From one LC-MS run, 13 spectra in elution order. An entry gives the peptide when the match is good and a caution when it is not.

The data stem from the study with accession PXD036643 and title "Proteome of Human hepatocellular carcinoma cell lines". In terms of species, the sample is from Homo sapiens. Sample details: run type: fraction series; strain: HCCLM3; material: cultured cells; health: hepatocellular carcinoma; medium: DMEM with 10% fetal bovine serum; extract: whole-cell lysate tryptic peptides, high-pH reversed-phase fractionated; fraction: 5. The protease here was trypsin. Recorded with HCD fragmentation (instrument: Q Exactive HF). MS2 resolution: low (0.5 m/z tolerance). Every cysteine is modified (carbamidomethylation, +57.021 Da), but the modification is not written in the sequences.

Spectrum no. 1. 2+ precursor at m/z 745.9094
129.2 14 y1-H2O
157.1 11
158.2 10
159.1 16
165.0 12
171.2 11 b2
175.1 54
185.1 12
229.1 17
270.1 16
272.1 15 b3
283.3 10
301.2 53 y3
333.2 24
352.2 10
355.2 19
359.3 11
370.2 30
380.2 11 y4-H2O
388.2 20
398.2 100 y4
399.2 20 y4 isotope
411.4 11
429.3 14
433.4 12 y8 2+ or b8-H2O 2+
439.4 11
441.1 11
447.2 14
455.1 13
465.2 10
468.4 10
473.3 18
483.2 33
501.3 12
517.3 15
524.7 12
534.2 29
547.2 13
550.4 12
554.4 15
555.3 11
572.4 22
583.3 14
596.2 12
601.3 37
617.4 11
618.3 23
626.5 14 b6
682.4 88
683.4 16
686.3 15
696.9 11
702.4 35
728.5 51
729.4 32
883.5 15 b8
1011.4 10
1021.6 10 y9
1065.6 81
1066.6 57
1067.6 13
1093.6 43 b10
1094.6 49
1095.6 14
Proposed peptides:
1. IGTPTRPCPLPPGK, very strong, 99%
Matched intensity: 22%; Protein: Epidermal growth factor receptor substrate 15 (EPS15, P42566); Measured neutral mass: 1489.804 Da; Residues whose order the peaks leave open: I1-G2, P4-T5, P7-C8, P9-L10, P12-K14

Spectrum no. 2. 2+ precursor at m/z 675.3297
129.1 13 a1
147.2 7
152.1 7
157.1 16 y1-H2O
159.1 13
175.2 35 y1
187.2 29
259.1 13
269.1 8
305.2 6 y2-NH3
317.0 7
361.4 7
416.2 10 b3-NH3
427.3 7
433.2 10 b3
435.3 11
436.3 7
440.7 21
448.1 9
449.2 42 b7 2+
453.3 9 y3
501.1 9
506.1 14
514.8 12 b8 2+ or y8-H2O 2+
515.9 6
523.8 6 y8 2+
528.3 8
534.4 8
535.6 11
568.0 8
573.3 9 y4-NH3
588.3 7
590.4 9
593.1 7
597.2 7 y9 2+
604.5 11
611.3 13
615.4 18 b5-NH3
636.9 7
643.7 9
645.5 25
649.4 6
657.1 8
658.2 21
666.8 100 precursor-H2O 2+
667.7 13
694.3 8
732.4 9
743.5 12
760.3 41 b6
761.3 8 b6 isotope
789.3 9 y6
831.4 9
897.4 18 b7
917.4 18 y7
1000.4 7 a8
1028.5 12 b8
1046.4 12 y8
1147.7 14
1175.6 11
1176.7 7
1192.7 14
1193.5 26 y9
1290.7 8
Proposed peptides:
1. RFEQAQHMFR, very strong, 99%
Matched intensity: 50%; Protein: Partitioning defective 3 homolog (PARD3, Q8TEW0); Measured neutral mass: 1348.645 Da; Residues whose order the peaks leave open: A5-Q6

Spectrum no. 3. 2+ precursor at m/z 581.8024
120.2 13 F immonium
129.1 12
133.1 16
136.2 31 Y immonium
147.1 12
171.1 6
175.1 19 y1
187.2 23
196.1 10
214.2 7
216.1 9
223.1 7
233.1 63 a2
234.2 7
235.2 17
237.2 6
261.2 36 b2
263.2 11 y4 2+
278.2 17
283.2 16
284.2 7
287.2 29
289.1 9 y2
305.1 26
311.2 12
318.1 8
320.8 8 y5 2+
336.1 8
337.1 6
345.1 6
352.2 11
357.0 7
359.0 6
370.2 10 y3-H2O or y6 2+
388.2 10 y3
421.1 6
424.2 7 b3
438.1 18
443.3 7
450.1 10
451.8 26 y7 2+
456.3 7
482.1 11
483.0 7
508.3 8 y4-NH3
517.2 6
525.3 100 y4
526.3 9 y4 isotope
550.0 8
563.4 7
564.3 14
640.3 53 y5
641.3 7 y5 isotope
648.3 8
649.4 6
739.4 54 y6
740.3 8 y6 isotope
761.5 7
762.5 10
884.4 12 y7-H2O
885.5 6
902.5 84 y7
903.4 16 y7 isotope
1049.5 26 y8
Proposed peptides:
1. IFYVDHVNR, very strong, 99%
Matched intensity: 59%; Protein: E3 ubiquitin-protein ligase HECW2 (HECW2, Q9P2P5); Measured neutral mass: 1161.590 Da; Residues whose order the peaks leave open: none

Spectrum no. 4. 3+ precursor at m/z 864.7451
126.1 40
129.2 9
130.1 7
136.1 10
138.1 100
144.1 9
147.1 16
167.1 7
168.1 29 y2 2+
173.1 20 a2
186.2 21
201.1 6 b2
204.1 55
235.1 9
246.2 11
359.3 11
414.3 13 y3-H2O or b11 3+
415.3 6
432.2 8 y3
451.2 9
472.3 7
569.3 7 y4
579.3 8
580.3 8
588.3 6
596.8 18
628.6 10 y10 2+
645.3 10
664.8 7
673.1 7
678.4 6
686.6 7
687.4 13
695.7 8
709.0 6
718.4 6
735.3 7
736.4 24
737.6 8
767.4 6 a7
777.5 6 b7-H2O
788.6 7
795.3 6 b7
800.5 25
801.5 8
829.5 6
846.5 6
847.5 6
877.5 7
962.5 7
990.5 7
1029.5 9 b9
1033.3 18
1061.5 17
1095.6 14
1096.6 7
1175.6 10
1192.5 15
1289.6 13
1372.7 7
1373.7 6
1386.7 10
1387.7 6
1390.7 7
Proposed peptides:
1. TVTIENHPHLPPPPM[+15.9949]CSVHPCR, strong, 90%
Matched intensity: 15%; Protein: Ubiquitin-like-conjugating enzyme ATG3 (ATG3, Q9NT62); Measured neutral mass: 2591.213 Da; Residues whose order the peaks leave open: T1-V2, T3-H7, P8-H9, L10-P12, P13-V18, C21-R22

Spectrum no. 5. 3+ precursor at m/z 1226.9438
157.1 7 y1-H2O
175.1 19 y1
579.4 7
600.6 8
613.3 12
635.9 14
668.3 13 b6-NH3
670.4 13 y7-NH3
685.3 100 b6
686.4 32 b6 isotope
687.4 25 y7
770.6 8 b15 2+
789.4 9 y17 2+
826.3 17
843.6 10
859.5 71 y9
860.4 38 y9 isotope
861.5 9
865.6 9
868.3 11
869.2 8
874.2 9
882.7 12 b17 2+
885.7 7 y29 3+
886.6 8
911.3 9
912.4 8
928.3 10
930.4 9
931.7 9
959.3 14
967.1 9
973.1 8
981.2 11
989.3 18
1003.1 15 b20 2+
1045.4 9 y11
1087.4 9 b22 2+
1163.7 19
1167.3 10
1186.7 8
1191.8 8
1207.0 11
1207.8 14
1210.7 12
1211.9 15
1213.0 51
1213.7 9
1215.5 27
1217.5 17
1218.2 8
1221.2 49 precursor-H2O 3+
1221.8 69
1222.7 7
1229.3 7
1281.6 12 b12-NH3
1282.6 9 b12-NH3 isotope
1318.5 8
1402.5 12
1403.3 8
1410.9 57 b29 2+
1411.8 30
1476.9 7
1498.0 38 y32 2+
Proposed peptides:
1. RNVLSDSRPAMAPGSSHLGAPASTTTAADATPSGSLAR, strong, 90%
Matched intensity: 49%; Protein: Coronin-1B (CORO1B, Q9BR76); Measured neutral mass: 3677.810 Da; Residues whose order the peaks leave open: R1-D6, S7-P9, A10-S15, S16-H17, L18-A20, S23-A27, A28-D29, A30-T31, P32-A37

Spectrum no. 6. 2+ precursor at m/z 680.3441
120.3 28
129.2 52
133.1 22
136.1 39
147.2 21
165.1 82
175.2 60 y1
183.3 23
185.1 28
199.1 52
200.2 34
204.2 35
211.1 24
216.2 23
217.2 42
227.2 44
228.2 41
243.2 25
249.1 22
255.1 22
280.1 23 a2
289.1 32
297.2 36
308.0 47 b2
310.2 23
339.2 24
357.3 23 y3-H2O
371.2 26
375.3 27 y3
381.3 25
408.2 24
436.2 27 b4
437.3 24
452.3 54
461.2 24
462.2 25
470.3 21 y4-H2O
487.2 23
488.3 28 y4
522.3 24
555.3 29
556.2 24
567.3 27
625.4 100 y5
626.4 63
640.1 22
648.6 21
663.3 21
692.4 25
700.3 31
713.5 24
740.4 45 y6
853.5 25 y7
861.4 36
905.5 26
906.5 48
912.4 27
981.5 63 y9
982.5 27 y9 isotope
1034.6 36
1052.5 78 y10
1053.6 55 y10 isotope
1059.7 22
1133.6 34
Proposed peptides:
1. FCAGAIDHISIR, very strong, 99%
Matched intensity: 30%; Protein: [F-actin]-monooxygenase MICAL3 (MICAL3, Q7RTP6); Measured neutral mass: 1358.674 Da; Residues whose order the peaks leave open: F1-C2, S10-I11

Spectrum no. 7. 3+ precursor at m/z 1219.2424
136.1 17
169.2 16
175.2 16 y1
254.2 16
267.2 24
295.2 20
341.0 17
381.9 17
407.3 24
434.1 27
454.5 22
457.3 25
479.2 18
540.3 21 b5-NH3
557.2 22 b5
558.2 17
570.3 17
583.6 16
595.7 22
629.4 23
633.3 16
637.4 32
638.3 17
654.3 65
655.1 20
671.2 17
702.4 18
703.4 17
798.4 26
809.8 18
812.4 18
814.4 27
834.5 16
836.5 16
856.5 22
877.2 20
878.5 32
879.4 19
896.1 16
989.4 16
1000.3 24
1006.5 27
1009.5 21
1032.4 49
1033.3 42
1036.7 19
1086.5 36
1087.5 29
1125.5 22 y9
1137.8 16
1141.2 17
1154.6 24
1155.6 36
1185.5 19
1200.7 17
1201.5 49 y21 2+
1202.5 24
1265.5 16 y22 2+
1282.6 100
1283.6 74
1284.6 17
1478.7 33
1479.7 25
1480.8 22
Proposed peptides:
1. EQLEGVNRSIEEVEADM[+15.9949]KTLGVSFVQAESECR, weak, 55%
Measured neutral mass: 3654.705 Da

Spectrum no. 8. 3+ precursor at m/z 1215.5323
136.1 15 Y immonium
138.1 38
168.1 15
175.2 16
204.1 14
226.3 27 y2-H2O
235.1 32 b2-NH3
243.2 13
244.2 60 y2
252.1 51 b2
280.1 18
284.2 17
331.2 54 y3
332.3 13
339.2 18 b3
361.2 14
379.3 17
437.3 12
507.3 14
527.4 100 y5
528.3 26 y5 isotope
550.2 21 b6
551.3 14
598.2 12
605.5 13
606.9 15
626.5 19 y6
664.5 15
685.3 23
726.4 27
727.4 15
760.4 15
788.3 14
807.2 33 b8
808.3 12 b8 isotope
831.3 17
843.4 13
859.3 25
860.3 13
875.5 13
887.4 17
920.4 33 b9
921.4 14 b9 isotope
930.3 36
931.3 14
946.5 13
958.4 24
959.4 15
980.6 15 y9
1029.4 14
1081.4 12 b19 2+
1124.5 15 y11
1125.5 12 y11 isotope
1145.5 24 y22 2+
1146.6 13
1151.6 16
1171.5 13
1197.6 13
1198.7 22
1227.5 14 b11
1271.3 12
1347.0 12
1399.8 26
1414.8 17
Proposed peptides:
1. NHSGPGPCICFENLTYNQAASDSGSCGHVPVSPK, strong, 90%
Matched intensity: 46%; Protein: Oncostatin-M-specific receptor subunit beta (OSMR, Q99650); Measured neutral mass: 3643.575 Da; Residues whose order the peaks leave open: N1-H2, G4-G6, P7-C8, C10-F11, N13-A19, A20-S23, G24-S25, C26-H28, P30-V31, P33-K34

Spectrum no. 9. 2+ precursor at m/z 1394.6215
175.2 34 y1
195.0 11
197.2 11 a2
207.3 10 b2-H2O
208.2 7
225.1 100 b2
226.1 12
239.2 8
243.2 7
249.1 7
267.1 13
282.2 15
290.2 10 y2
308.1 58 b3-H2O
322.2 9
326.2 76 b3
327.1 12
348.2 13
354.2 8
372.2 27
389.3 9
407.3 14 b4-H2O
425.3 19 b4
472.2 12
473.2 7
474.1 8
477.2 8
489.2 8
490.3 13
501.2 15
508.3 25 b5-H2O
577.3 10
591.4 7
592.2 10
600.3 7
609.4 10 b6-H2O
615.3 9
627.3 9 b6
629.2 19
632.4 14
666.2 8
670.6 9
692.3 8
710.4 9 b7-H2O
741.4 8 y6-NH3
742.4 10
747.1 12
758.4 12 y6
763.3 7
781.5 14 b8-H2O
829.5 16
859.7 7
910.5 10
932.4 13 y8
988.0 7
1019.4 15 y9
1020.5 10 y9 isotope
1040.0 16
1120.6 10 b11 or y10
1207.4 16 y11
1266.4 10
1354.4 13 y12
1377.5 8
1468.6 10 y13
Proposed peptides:
1. SHTVTTTASSFAENFSTSSSSFAYDR, very strong, 99%
Matched intensity: 54%; Protein: CKLF-like MARVEL transmembrane domain-containing protein 8 (CMTM8, Q8IZV2); Measured neutral mass: 2787.228 Da; Residues whose order the peaks leave open: S1-H2, T7-E13, S16-T17, S21-Y24

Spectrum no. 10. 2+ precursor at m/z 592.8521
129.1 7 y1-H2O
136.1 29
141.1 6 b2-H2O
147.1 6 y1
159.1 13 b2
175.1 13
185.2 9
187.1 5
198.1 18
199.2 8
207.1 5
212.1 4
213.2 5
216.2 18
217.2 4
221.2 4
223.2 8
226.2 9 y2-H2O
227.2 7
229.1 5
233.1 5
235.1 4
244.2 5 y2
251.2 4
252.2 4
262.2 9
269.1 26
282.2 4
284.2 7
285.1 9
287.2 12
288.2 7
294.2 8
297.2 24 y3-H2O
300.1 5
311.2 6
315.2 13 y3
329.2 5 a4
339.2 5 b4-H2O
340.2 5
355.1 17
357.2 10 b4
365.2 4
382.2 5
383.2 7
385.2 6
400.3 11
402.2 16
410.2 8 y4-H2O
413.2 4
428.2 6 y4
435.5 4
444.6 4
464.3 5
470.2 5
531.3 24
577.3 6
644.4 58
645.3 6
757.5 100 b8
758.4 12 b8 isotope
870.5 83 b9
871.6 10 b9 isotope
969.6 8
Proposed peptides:
1. ASPTSKKGLAPK, very strong, 99%
Matched intensity: 42%; Protein: Kinesin-like protein KIF26A (KIF26A, Q9ULI4); Measured neutral mass: 1183.690 Da; Residues whose order the peaks leave open: A1-S2, P3-T4, S5-G8

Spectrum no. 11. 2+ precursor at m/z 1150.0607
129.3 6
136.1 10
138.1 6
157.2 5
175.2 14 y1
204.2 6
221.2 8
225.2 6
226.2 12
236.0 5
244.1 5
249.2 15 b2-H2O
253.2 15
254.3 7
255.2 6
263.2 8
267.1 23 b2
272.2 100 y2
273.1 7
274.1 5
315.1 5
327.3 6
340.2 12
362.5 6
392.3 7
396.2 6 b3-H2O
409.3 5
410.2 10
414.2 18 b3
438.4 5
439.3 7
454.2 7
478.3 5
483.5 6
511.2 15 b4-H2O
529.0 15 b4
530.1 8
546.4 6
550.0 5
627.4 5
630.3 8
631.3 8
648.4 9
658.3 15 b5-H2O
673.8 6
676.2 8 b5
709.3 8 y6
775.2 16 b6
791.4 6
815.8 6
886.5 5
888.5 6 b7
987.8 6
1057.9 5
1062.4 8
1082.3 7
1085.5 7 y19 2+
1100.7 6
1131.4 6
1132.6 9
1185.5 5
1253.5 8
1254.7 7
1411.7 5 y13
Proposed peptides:
1. EHFDFVLTSEAAGWPKPDPR, very strong, 99%
Matched intensity: 44%; Protein: Haloacid dehalogenase-like hydrolase domain-containing protein 3 (HDHD3, Q9BSH5); Measured neutral mass: 2298.107 Da; Residues whose order the peaks leave open: T8-W14, P15-D18

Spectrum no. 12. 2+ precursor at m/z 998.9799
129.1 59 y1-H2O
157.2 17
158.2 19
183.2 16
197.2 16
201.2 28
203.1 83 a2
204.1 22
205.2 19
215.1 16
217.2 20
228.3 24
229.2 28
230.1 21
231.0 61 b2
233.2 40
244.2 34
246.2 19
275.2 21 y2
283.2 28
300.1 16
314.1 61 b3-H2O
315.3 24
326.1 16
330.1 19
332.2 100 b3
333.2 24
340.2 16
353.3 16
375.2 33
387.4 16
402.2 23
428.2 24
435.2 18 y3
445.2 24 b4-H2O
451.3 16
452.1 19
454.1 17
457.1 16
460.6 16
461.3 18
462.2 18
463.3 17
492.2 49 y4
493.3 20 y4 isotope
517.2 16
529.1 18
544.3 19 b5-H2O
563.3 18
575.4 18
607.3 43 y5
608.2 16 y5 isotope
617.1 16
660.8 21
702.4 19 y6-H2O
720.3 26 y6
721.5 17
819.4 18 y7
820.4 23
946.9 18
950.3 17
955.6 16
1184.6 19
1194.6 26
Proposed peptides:
1. MVTMVEIDQMVIDGCKK, very strong, 99%
Matched intensity: 40%; Protein: Spermine synthase (SMS, P52788); Measured neutral mass: 1995.945 Da; Residues whose order the peaks leave open: M1-V2, M4-M10

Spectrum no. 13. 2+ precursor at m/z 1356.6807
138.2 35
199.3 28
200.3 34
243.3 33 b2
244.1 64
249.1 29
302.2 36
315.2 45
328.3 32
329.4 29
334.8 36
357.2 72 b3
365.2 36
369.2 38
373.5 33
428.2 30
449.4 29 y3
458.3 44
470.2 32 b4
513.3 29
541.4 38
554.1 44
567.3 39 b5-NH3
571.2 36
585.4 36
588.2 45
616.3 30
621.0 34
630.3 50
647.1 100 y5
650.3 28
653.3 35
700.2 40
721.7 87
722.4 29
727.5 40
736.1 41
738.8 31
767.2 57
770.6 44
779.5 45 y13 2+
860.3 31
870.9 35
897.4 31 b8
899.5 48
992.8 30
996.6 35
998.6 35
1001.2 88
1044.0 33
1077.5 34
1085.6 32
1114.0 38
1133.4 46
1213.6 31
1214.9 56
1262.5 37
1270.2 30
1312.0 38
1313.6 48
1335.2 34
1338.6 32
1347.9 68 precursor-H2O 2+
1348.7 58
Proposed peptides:
1. LENLNEAIEEDIVQSVLRPTNCR, strong, 90%
Matched intensity: 17%; Protein: Wings apart-like protein homolog (WAPL, Q7Z5K2); Measured neutral mass: 2711.347 Da; Residues whose order the peaks leave open: L1-E2, N5-I8, D11-R18, P19-T20, N21-R23